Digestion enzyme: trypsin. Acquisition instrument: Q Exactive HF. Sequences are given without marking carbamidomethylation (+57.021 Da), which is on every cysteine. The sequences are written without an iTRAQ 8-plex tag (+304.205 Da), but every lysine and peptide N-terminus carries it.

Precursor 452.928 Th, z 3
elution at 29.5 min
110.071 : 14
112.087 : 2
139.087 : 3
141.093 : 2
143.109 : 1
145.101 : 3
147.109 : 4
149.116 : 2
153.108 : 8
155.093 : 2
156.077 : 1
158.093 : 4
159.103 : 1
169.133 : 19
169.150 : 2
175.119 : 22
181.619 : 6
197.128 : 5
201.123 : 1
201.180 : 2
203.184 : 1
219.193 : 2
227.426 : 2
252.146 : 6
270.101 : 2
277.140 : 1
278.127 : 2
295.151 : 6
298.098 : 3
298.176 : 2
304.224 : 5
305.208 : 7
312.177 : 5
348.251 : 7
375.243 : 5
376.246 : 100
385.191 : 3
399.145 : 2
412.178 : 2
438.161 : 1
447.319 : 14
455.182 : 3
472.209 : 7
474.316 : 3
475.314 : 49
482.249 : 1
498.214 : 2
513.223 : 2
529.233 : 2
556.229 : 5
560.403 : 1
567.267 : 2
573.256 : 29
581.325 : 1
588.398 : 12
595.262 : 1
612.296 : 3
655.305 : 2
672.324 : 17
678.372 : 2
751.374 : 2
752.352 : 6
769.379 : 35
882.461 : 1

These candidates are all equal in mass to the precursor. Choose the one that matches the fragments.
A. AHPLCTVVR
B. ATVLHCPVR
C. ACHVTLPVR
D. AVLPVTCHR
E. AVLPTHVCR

AVLPVTCHR (D). Number of matched b and y ions: 2 for A, 2 for B, 2 for C, 11 for D and 8 for E.

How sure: 99%
Peak labels:
- imm. H, 110.07
- imm. R-NH3, 112.09
- y1-NH3+, 158.09
- internal PV-CO, 169.13
- y1+, 175.12
- internal PV, 197.13
- internal VT, 201.12
- internal CH-CO, 270.10
- y4-H2O++, 278.13
- y2-NH3+, 295.15
- internal CH, 298.10
- internal PVT, 298.18
- y2+, 312.18
- a1+, 348.25
- b1+, 376.25
- y6++, 385.19
- internal TCH, 399.15
- a2+, 447.32
- y3-NH3+, 455.18
- y3+, 472.21
- b2+, 475.31
- internal VTCH, 498.21
- y4-NH3+, 556.23
- a3+, 560.40
- y4+, 573.26
- b3+, 588.40
- internal PVTCH, 595.26
- y5-NH3+, 655.31
- y5+, 672.32
- y6-H2O+, 751.37
- y6-NH3+, 752.35
- y6+, 769.38
- y7+, 882.46